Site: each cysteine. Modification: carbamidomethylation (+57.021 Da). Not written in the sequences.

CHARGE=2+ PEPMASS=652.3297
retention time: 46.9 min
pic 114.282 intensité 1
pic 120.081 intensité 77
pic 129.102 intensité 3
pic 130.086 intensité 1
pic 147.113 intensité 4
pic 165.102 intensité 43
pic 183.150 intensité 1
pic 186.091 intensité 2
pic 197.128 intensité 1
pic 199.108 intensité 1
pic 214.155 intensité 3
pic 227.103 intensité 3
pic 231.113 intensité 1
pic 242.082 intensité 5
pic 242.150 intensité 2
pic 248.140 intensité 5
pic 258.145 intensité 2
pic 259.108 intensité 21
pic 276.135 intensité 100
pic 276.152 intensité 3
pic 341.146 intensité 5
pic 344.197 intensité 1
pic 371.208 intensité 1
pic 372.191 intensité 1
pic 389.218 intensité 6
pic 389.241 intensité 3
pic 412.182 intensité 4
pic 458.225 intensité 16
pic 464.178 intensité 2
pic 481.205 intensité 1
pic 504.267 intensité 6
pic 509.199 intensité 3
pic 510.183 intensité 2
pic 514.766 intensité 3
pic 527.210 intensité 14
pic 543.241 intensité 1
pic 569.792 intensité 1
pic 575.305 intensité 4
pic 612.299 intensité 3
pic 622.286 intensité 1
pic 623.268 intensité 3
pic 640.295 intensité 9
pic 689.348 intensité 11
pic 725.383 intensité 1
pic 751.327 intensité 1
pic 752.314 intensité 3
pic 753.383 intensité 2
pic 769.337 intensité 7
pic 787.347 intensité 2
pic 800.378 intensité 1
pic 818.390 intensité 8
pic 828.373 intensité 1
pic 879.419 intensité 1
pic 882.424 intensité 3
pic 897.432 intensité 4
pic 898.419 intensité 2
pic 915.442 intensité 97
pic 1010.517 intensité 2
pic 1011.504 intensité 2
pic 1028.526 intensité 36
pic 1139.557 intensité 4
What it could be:
1. FQLPENADLEK: 0.99
PTMs: none; Molecular formula: C58H90N14O20; Calculated mass: 1302.6456 Da; Error: -0.6 ppm; Bonds covered: 8 of 10; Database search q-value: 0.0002; Order taken from the database: F1-Q2, L9-E10
Fragment assignments:
ion	m/z
y1	147.113
y3	389.241
y4	504.267
y5	575.305
y6	689.348
y7	818.390
y8	915.442
y8^2	458.225
y9	1028.526
y9^2	514.766
b2	276.135
b3	389.218
y1-H2O	129.102
y1-NH3	130.086
y2-H2O	258.145
y8-H2O	897.432
y8-NH3	898.419
y9-H2O	1010.517
y9-NH3	1011.504
y10-H2O^2	569.792
b2-NH3	259.108
b3-H2O	371.208
b3-NH3	372.191
a2	248.140
internal PE-CO	199.108
internal QL-CO	214.155
internal PE	227.103
internal QL	242.150
internal PEN	341.146
internal PENA	412.182
internal PENAD	527.210
internal PENADL	640.295
F immonium	120.081

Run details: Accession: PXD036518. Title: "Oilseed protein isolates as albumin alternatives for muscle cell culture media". Sample details: organism: Brassica napus; material: rapeseed protein isolate; extract: alkaline extraction, acid precipitation, soluble at pH 7.2, ultrafiltration 3 kDa. Proteins were cut into peptides with trypsin. Instrument: Orbitrap Exploris 480; fragmentation: HCD.